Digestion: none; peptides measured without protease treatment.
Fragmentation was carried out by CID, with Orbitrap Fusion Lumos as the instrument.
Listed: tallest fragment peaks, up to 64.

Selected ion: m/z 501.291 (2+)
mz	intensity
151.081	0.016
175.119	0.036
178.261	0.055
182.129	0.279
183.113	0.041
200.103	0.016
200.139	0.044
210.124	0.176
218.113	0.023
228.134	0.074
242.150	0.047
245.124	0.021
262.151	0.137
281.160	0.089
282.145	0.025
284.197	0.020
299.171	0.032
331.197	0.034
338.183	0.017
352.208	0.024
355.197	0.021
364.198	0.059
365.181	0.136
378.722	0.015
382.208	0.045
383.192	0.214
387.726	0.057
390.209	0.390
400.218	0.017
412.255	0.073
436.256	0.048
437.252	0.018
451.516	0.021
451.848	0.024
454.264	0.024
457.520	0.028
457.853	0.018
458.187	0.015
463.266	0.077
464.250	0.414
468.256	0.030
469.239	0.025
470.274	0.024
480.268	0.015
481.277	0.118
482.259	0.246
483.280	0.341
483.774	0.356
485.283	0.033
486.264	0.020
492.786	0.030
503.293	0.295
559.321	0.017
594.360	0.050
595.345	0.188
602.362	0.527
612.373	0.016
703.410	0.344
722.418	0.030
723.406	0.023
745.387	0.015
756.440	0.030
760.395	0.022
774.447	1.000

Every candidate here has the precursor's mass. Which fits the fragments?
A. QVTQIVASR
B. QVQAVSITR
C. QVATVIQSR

Answer: C

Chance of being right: 0.99
Peak annotations: y7+ at 774.447 | y5+ at 602.362 | y3+ at 390.209 | y6+ at 703.410 | y4+ at 503.293 | b5-NH3+ at 482.259 | b4-NH3+ at 383.192 | b6-NH3+ at 595.345 | b2-H2O+ at 210.124 | y2+ at 262.151 | b5-H2O+ at 481.277 | b3-H2O+ at 281.160 | b2+ at 228.134 | y7++ at 387.726 | b6-H2O+ at 594.360 | IQ internal at 242.150 | b4-H2O+ at 382.208 | a2+ at 200.139 | y1+ at 175.119 | y4-H2O+ at 485.283 | b3+ at 299.171 | y7-H2O+ at 756.440 | b7-H2O+ at 722.418 | b3-NH3+ at 282.145 | y6++ at 352.208 | b7-NH3+ at 723.406 | y2-NH3+ at 245.124 | y4-NH3+ at 486.264 | b4+ at 400.218 | b6+ at 612.373 | y7-H2O++ at 378.722